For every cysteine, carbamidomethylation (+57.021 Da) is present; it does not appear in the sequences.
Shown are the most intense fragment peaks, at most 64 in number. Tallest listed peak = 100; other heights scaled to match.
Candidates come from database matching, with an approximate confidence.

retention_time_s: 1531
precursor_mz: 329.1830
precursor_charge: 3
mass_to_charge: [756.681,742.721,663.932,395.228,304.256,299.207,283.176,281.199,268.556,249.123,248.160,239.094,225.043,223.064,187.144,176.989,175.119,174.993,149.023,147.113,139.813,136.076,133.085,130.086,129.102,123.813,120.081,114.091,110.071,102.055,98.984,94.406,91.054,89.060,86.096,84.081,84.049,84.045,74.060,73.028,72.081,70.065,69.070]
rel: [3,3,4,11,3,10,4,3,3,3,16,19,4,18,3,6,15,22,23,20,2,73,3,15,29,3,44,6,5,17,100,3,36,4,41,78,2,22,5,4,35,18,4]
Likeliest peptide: KAVEYFTK
Certainty: probable
Monoisotopic mass: 984.5280 Da | Share of listed intensity explained: 51% | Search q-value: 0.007 | Organism: Helicobacter pylori | Observed mass: 984.527 Da | Residues whose order the peaks leave open: K1-V3, E4-Y5
Matched peaks: 84.081 is immonium K-NH3; 136.076 is immonium Y; 120.081 is immonium F; 72.081 is immonium V; 129.102 is y1-H2O; 84.045 is immonium E-H2O; 147.113 is y1; 102.055 is immonium E; 248.160 is y2; 130.086 is y1-NH3; 395.228 is y3; 299.207 is b3; 74.060 is y1²⁺; 281.199 is b3-H2O

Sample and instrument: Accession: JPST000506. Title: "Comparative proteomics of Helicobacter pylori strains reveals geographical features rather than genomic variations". Recorded for this sample: organism: Helicobacter pylori. Digestion of the proteins employed trypsin.